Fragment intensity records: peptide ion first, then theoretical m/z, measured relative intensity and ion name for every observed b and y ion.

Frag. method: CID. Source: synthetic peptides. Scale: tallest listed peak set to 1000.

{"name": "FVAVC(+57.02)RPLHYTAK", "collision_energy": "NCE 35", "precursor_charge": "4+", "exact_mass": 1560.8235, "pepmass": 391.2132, "mzs": [147.11, 160.10, 207.11, 218.15, 241.63, 247.14, 277.16, 310.16, 318.18, 319.20, 329.19, 360.86, 366.71, 367.19, 415.56, 415.72, 417.25, 439.24, 448.90, 472.26, 472.26, 472.58, 482.26, 493.28, 540.79, 573.30, 577.28, 619.32, 622.83, 658.35, 672.85, 707.88, 708.37, 732.40, 733.38, 829.46, 830.43, 943.52, 1080.58], "intensities": [5, 1, 1, 2, 3, 61, 2, 10, 6, 6, 3, 9, 1, 1, 38, 38, 1, 1000, 4, 124, 124, 124, 12, 5, 8, 106, 3, 2, 25, 7, 1, 1, 1, 1, 1, 1, 1, 1, 1], "ann": ["y(1)", "y(3)²⁺", "y(5)³⁺", "y(2)", "y(4)²⁺", "b(2)", "y(7)³⁺", "y(5)²⁺", "b(3)", "y(3)", "y(8)³⁺", "b(9)³⁺", "y(6)²⁺", "b(6)²⁺", "y(10)³⁺", "b(7)²⁺", "b(4)", "y(11)³⁺", "b(11)³⁺", "y(12)³⁺", "b(8)²⁺", "b(12)³⁺", "y(4)", "y(8)²⁺", "b(9)²⁺", "y(9)²⁺", "b(5)", "y(5)", "y(10)²⁺", "y(11)²⁺", "b(11)²⁺", "y(12)²⁺", "b(12)²⁺", "y(6)", "b(6)", "y(7)", "b(7)", "b(8)", "b(9)"]}

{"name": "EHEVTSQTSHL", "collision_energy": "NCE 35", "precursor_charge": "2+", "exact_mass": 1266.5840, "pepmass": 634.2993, "mzs": [267.11, 269.16, 298.64, 342.15, 356.19, 396.15, 457.24, 495.22, 501.25, 568.75, 569.78, 585.30, 596.27, 672.33, 683.30, 773.38, 811.36, 872.45, 912.41, 999.44, 1001.49], "intensities": [286, 85, 2, 4, 71, 319, 164, 208, 6, 258, 265, 96, 68, 366, 18, 1000, 53, 464, 45, 23, 703], "ann": ["b(2)", "y(2)", "b(5)²⁺", "b(6)²⁺", "y(3)", "b(3)", "y(4)", "b(4)", "y(9)²⁺", "b(10)²⁺", "y(10)²⁺", "y(5)", "b(5)", "y(6)", "b(6)", "y(7)", "b(7)", "y(8)", "b(8)", "b(9)", "y(9)"]}

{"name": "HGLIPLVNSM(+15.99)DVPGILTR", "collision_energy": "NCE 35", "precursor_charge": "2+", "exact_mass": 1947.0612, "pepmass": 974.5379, "mzs": [308.17, 389.25, 421.26, 466.27, 502.33, 509.27, 518.31, 539.79, 552.79, 559.36, 631.39, 656.41, 659.35, 695.36, 715.89, 723.87, 730.46, 755.48, 764.41, 780.42, 820.96, 844.50, 870.50, 877.50, 887.48, 906.01, 931.54, 1017.54, 1078.57, 1104.57, 1193.60, 1218.61, 1292.67, 1317.68, 1389.72, 1430.77, 1446.74, 1527.82, 1559.83, 1640.90, 1672.91, 1753.99, 1773.96, 1811.01], "intensities": [68, 35, 384, 3, 5, 2, 15, 6, 6, 13, 39, 373, 14, 12, 13, 23, 116, 394, 241, 19, 31, 77, 58, 40, 19, 36, 40, 27, 11, 68, 222, 149, 187, 79, 11, 32, 13, 1000, 24, 81, 25, 20, 14, 4], "ann": ["b(3)", "y(3)", "b(4)", "b(9)²⁺", "y(4)", "y(9)²⁺", "b(5)", "b(10)²⁺", "y(10)²⁺", "y(5)", "b(6)", "y(6)", "y(12)²⁺", "b(13)²⁺", "y(13)²⁺", "b(14)²⁺", "b(7)", "y(7)", "y(14)²⁺", "b(15)²⁺", "y(15)²⁺", "b(8)", "y(8)", "y(16)²⁺", "b(17)²⁺", "y(17)²⁺", "b(9)", "y(9)", "b(10)", "y(10)", "b(11)", "y(11)", "b(12)", "y(12)", "b(13)", "y(13)", "b(14)", "y(14)", "b(15)", "y(15)", "b(16)", "y(16)", "b(17)", "y(17)"]}

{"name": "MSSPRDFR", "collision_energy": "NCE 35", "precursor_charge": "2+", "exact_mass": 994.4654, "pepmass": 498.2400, "mzs": [175.12, 219.08, 280.14, 297.16, 306.11, 322.19, 337.65, 345.69, 389.20, 411.18, 437.21, 559.27, 674.29, 690.37, 777.40, 821.36, 864.43], "intensities": [15, 1, 1, 1, 6, 929, 3, 7, 11, 1, 2, 3, 1000, 2, 1, 8, 1], "ann": ["y(1)", "b(2)", "b(5)²⁺", "y(4)²⁺", "b(3)", "y(2)", "b(6)²⁺", "y(5)²⁺", "y(6)²⁺", "b(7)²⁺", "y(3)", "b(5)", "b(6)", "y(5)", "y(6)", "b(7)", "y(7)"]}

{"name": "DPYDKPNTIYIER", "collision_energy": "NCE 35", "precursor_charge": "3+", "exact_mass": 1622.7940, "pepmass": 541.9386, "mzs": [175.12, 209.13, 213.09, 290.66, 304.16, 310.14, 347.20, 376.15, 397.72, 415.69, 417.25, 466.21, 491.18, 503.27, 522.75, 567.32, 580.31, 604.29, 619.27, 624.83, 660.83, 693.39, 706.36, 716.33, 725.35, 754.89, 794.44, 830.37, 908.48, 931.42, 1005.54, 1044.50, 1207.56], "intensities": [15, 3, 51, 64, 42, 1, 20, 55, 7, 1, 152, 102, 58, 6, 112, 73, 1000, 34, 19, 224, 3, 65, 494, 6, 5, 20, 12, 19, 3, 114, 32, 33, 4], "ann": ["y(1)", "y(3)²⁺", "b(2)", "y(4)²⁺", "y(2)", "b(5)²⁺", "y(5)²⁺", "b(3)", "y(6)²⁺", "b(7)²⁺", "y(3)", "b(8)²⁺", "b(4)", "y(8)²⁺", "b(9)²⁺", "y(9)²⁺", "y(4)", "b(10)²⁺", "b(5)", "y(10)²⁺", "b(11)²⁺", "y(5)", "y(11)²⁺", "b(6)", "b(12)²⁺", "y(12)²⁺", "y(6)", "b(7)", "y(7)", "b(8)", "y(8)", "b(9)", "b(10)"]}

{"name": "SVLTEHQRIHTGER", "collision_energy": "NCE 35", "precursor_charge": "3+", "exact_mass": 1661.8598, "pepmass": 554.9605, "mzs": [175.12, 181.10, 187.11, 231.62, 300.15, 300.19, 304.16, 356.69, 361.18, 398.20, 401.24, 434.74, 462.23, 498.77, 530.28, 532.80, 567.30, 599.29, 601.33, 631.82, 651.85, 667.34, 680.36, 682.34, 712.37, 738.89, 744.88, 788.42, 795.40, 868.47, 951.50, 996.53, 1064.58, 1302.69], "intensities": [12, 1, 44, 1, 23, 23, 1, 4, 8, 2, 10, 38, 37, 77, 9, 31, 174, 34, 17, 89, 24, 23, 3, 510, 17, 1000, 63, 4, 10, 1, 2, 1, 5, 2], "ann": ["y(1)", "y(3)²⁺", "b(2)", "y(4)²⁺", "y(5)²⁺", "b(3)", "y(2)", "y(6)²⁺", "y(3)", "b(7)²⁺", "b(4)", "y(7)²⁺", "y(4)", "y(8)²⁺", "b(5)", "b(9)²⁺", "y(9)²⁺", "y(5)", "b(10)²⁺", "y(10)²⁺", "b(11)²⁺", "b(6)", "b(12)²⁺", "y(11)²⁺", "y(6)", "y(12)²⁺", "b(13)²⁺", "y(13)²⁺", "b(7)", "y(7)", "b(8)", "y(8)", "b(9)", "b(11)"]}

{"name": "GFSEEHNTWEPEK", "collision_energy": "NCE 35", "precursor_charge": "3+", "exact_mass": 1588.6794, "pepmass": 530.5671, "mzs": [147.11, 187.11, 205.10, 276.16, 292.13, 344.67, 373.21, 395.19, 401.16, 421.17, 451.69, 452.21, 502.25, 520.74, 544.73, 550.21, 585.26, 609.25, 649.79, 657.77, 687.27, 688.33, 693.30, 722.29, 766.84, 789.38, 801.32, 902.36, 903.42, 1040.48, 1088.44, 1217.49], "intensities": [1, 4, 107, 1, 17, 11, 69, 10, 5, 20, 38, 38, 87, 22, 30, 5, 96, 21, 105, 4, 8, 69, 1000, 12, 2, 14, 5, 6, 9, 1, 1, 1], "ann": ["y(1)", "y(3)²⁺", "b(2)", "y(2)", "b(3)", "y(5)²⁺", "y(3)", "y(6)²⁺", "b(7)²⁺", "b(4)", "b(8)²⁺", "y(7)²⁺", "y(4)", "y(8)²⁺", "b(9)²⁺", "b(5)", "y(9)²⁺", "b(10)²⁺", "y(10)²⁺", "b(11)²⁺", "b(6)", "y(5)", "y(11)²⁺", "b(12)²⁺", "y(12)²⁺", "y(6)", "b(7)", "b(8)", "y(7)", "y(8)", "b(9)", "b(10)"]}

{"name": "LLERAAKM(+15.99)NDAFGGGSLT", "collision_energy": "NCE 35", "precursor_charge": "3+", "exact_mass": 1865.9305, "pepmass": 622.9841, "mzs": [227.18, 233.15, 320.18, 356.22, 377.20, 391.75, 434.22, 465.27, 491.25, 512.32, 522.29, 579.80, 583.36, 607.28, 638.31, 654.39, 678.32, 688.85, 709.35, 717.36, 745.87, 756.37, 774.39, 782.49, 817.90, 820.89, 824.38, 874.44, 877.43, 929.52, 938.42, 1043.57, 1085.46, 1158.59, 1213.55, 1229.63], "intensities": [6, 12, 3, 2, 6, 4, 5, 9, 25, 7, 30, 59, 116, 24, 11, 29, 5, 81, 9, 22, 27, 7, 65, 5, 472, 46, 10, 1000, 8, 2, 1, 1, 1, 1, 1, 1], "ann": ["b(2)", "y(2)", "y(3)", "b(3)", "y(4)", "b(7)²⁺", "y(5)", "b(8)²⁺", "y(6)", "b(4)", "b(9)²⁺", "b(10)²⁺", "b(5)", "y(12)²⁺", "y(7)", "b(6)", "y(14)²⁺", "b(12)²⁺", "y(8)", "b(13)²⁺", "b(14)²⁺", "y(15)²⁺", "b(15)²⁺", "b(7)", "b(16)²⁺", "y(16)²⁺", "y(9)", "b(17)²⁺", "y(17)²⁺", "b(8)", "y(10)", "b(9)", "y(11)", "b(10)", "y(12)", "b(11)"]}

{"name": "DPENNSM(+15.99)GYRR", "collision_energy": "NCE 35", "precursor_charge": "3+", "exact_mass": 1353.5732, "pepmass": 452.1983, "mzs": [166.11, 175.12, 213.09, 247.65, 276.16, 342.13, 349.67, 393.19, 450.21, 456.17, 494.28, 507.23, 551.30, 570.22, 571.75, 590.74, 620.28, 657.25, 861.30, 1024.37], "intensities": [2, 11, 228, 5, 43, 190, 100, 253, 1, 4, 1, 865, 4, 28, 1000, 19, 101, 5, 1, 2], "ann": ["y(2)²⁺", "y(1)", "b(2)", "y(3)²⁺", "y(4)²⁺", "b(3)", "y(5)²⁺", "y(6)²⁺", "y(7)²⁺", "b(4)", "y(3)", "y(8)²⁺", "y(4)", "b(5)", "y(9)²⁺", "b(10)²⁺", "y(10)²⁺", "b(6)", "b(8)", "b(9)"]}

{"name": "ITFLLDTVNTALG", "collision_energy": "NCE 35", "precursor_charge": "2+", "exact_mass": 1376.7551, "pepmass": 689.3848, "mzs": [215.14, 260.16, 361.21, 362.21, 475.25, 475.29, 574.32, 588.38, 675.37, 703.40, 790.39, 804.45, 903.48, 903.52, 1016.56, 1017.56, 1118.61, 1163.63, 1189.65, 1264.68], "intensities": [10, 20, 23, 52, 332, 332, 269, 531, 346, 293, 456, 273, 466, 466, 51, 91, 86, 10, 1000, 3], "ann": ["b(2)", "y(3)", "y(4)", "b(3)", "y(5)", "b(4)", "y(6)", "b(5)", "y(7)", "b(6)", "y(8)", "b(7)", "y(9)", "b(8)", "y(10)", "b(9)", "b(10)", "y(11)", "b(11)", "y(12)"]}

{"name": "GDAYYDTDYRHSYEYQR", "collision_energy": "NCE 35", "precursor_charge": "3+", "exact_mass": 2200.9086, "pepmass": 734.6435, "mzs": [244.09, 298.15, 303.18, 407.16, 423.19, 466.24, 491.72, 569.77, 570.22, 595.28, 610.75, 651.30, 679.28, 685.25, 708.82, 722.79, 758.35, 759.34, 786.29, 804.32, 816.86, 845.38, 868.84, 898.39, 901.32, 950.38, 979.92, 982.44, 1014.41, 1015.44, 1064.38, 1072.95, 1220.49, 1357.54], "intensities": [32, 1, 2, 29, 2, 26, 15, 56, 56, 21, 6, 311, 50, 33, 132, 76, 36, 274, 9, 13, 455, 49, 33, 1000, 30, 4, 290, 25, 10, 96, 3, 2, 9, 2], "ann": ["b(3)", "y(4)²⁺", "y(2)", "b(4)", "y(6)²⁺", "y(3)", "y(7)²⁺", "y(8)²⁺", "b(5)", "y(4)", "b(10)²⁺", "y(9)²⁺", "b(11)²⁺", "b(6)", "y(10)²⁺", "b(12)²⁺", "y(5)", "y(11)²⁺", "b(7)", "b(13)²⁺", "y(12)²⁺", "y(6)", "b(14)²⁺", "y(13)²⁺", "b(8)", "b(15)²⁺", "y(14)²⁺", "y(7)", "b(16)²⁺", "y(15)²⁺", "b(9)", "y(16)²⁺", "b(10)", "b(11)"]}

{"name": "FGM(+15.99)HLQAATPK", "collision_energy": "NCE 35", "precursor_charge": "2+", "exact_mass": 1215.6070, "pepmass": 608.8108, "mzs": [205.10, 244.15, 244.17, 308.18, 345.21, 352.13, 365.67, 401.19, 416.25, 433.25, 487.23, 487.29, 489.19, 506.77, 535.28, 535.76, 602.28, 615.35, 728.43, 730.33, 801.37, 865.49, 872.41, 973.46, 1012.52, 1069.55, 1070.51], "intensities": [17, 679, 679, 5, 436, 157, 2, 3, 68, 243, 334, 334, 208, 412, 231, 174, 394, 262, 543, 270, 173, 638, 508, 1000, 20, 36, 32], "ann": ["b(2)", "y(5)²⁺", "y(2)", "y(6)²⁺", "y(3)", "b(3)", "b(6)²⁺", "b(7)²⁺", "y(4)", "y(8)²⁺", "b(9)²⁺", "y(5)", "b(4)", "y(9)²⁺", "y(10)²⁺", "b(10)²⁺", "b(5)", "y(6)", "y(7)", "b(6)", "b(7)", "y(8)", "b(8)", "b(9)", "y(9)", "y(10)", "b(10)"]}